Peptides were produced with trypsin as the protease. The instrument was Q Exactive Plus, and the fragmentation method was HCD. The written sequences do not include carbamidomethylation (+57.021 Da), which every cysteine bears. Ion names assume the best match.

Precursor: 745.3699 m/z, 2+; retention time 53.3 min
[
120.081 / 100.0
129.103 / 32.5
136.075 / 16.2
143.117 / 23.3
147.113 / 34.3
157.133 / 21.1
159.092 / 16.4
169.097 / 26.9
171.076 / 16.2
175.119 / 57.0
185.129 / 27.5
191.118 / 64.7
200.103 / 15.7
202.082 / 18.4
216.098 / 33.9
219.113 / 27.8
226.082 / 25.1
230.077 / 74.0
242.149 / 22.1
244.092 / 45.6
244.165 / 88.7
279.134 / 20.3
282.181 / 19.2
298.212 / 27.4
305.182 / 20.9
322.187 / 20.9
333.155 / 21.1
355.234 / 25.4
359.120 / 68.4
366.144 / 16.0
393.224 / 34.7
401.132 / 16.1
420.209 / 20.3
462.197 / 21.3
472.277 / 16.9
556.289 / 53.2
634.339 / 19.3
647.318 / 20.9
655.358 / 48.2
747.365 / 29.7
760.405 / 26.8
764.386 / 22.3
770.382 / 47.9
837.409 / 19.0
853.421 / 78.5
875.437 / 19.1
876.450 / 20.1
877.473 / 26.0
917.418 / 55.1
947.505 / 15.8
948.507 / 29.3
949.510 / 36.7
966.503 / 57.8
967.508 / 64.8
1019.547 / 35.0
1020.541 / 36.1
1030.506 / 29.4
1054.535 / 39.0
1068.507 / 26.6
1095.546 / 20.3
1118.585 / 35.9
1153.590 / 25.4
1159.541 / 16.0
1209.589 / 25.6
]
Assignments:
* 147.113 = y1
* 305.182 = y3
* 420.209 = y4
* 634.339 = y6
* 947.505 = y9
* 230.077 = b2
* 359.120 = b3
* 129.103 = y1-18
* 202.082 = a2
Proposed sequence: NDELAALETLDTGK
Confidence in the match: 0.90
Precursor mass error: -3.7 ppm; Explained intensity: 14%; Backbone bonds with an ion: 7 of 13; Neutral mass: 1488.725 Da
Further peaks fit a co-eluting peptide: AFNEIM[Oxidation]DVYAFR/2 at m/z 746.35, with y1 175.119, b2 219.113, y2 322.187, b3 333.155, y3 393.224, b4 462.197, y4 556.289, y5 655.358, y6 770.382, y7 917.418, y8 1030.506, y9 1159.541